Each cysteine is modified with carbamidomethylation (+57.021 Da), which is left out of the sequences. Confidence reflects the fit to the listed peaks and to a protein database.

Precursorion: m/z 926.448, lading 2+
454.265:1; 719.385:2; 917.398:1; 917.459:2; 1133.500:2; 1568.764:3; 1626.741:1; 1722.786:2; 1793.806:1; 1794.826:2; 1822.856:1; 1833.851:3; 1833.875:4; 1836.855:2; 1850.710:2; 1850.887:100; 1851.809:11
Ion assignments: b4 at 454.265, b7 at 719.385, y10 at 1133.500, y15 at 1626.741
Likeliest peptide: KPIDGHAPGLMGEDMQR (confidence 60%)
Neutral mass: 1850.881 Da

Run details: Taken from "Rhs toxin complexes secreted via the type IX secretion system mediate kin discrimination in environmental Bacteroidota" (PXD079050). Sample from Chryseobacterium nematophagum. Sample conditions: material: culture supernatant (secreted proteins); time: overnight culture; extract: TCA precipitation. enzyme=trypsin. Acquisition was done on timsTOF HT.